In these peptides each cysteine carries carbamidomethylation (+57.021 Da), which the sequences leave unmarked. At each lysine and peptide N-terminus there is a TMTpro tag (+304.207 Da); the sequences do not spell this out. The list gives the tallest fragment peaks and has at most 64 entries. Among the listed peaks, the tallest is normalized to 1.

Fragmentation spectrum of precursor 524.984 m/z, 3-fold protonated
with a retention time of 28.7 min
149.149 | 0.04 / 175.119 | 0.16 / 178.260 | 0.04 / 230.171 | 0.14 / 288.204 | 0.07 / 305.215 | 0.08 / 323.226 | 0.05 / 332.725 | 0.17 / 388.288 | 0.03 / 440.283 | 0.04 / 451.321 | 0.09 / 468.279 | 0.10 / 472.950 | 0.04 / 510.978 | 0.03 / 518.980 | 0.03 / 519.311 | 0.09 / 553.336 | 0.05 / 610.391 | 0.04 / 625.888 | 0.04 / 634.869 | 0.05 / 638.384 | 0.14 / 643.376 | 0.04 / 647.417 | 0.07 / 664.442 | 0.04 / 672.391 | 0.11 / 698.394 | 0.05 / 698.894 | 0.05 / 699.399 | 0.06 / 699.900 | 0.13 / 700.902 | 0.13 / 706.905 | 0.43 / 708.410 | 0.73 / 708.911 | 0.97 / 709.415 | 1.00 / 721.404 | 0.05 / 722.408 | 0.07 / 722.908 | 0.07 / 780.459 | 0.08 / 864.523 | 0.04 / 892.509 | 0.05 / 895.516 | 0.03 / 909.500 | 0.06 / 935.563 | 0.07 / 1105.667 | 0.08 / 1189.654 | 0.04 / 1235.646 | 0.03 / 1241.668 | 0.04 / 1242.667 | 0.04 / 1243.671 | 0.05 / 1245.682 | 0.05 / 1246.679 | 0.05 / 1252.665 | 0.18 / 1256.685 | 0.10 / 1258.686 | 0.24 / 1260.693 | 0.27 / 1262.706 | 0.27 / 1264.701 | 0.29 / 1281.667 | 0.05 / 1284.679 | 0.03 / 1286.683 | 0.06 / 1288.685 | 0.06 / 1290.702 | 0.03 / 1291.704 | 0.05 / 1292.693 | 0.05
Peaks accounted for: {"y1": 175.119, "whole tag": 305.215, "y3++": 332.725, "a1": 440.283, "b1": 468.279, "prec-H2O+++": 518.980, "prec-NH3+++": 519.311, "y8++": 553.336, "a3": 610.391, "b3": 638.384, "y3-NH3": 647.417, "y3": 664.442, "b4": 709.415, "b5": 780.459, "y5": 864.523, "b6": 909.500, "y6": 935.563, "y8": 1105.667}
Sequences that fit:
* YGLAAEGKR, probability 0.99
Mods: only the fixed ones
Elemental formula: C58[13C]14H119N15[15N]4O19
Explained intensity: 29%
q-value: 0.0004
Source protein: Myosin-binding protein C, cardiac-type (Mybpc3, O70468)
Residues: 55-63
Species: Mus musculus
Observed mass: 1571.930 Da

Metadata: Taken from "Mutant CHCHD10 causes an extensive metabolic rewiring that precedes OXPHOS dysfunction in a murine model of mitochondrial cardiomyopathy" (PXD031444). Source species: Mus musculus. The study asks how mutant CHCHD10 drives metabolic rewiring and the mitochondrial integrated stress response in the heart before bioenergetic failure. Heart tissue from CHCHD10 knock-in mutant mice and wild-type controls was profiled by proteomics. Sample details: material: heart. Protease for the digest: trypsin. Acquired on Orbitrap Fusion Lumos with HCD.